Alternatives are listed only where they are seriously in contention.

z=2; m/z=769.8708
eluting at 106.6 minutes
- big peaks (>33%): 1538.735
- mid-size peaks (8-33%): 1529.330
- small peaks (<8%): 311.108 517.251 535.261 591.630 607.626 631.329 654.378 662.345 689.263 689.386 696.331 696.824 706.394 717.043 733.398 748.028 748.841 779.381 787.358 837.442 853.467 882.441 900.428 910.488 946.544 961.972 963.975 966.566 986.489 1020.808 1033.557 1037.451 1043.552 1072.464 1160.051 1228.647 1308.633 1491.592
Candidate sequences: {"FM(diox)FDLFQQFRK": "90%"}
Modifications: dioxidation on M2
Explained intensity: 17%
Observed mass: 1537.727 Da
Fragment matches:
311.11 b2
689.39 y5-NH3
696.33 y10++
696.82 b10++
706.39 y5
853.47 y6
966.57 y7
1072.46 b8-NH3
1228.65 y9

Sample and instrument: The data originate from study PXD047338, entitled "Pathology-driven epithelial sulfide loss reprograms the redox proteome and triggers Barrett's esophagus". The sample material stems from Homo sapiens. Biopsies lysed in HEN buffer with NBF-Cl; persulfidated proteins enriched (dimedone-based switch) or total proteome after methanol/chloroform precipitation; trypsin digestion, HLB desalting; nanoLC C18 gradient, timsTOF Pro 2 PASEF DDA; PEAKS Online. Cleaved with trypsin. Measurements were performed with timsTOF Pro 2 as the instrument.